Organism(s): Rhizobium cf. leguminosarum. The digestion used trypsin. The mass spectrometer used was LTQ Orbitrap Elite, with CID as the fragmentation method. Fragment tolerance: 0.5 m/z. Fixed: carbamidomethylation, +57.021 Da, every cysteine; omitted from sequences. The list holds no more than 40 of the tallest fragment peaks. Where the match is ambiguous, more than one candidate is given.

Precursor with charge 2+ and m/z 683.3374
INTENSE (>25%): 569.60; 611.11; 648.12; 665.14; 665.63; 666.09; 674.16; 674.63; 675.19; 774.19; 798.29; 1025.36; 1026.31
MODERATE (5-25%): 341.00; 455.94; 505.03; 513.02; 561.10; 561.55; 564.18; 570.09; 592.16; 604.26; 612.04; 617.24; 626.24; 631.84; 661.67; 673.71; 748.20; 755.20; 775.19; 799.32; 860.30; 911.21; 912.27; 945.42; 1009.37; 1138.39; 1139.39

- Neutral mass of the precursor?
  That works out to 1364.660 Da: (m/z − 1.00728) × 2.

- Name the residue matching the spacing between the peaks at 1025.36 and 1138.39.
  The residue mass of leucine or isoleucine (L/I) is 113.08, which matches the gap of 113.03.

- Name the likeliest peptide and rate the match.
  NLINHYSYWR
ID confidence: confident, 99%

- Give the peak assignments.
  341.00 (b3), 513.02 (y7^2), 564.18 (a5), 569.60 (y8^2), 592.16 (b5), 611.11 (y4), 612.04 (y4 isotope), 626.24 (y9^2), 674.63 (precursor-H2O^2), 675.19 (precursor-NH3^2), 755.20 (b6), 774.19 (y5), 775.19 (y5 isotope), 911.21 (y6), 912.27 (y6 isotope), 1025.36 (y7), 1026.31 (y7 isotope), 1138.39 (y8), 1139.39 (y8 isotope)

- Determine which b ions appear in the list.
  b3, b5 and b6.

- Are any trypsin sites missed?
  There are none.

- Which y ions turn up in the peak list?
  y4, y5, y6, y7, y8 and y9.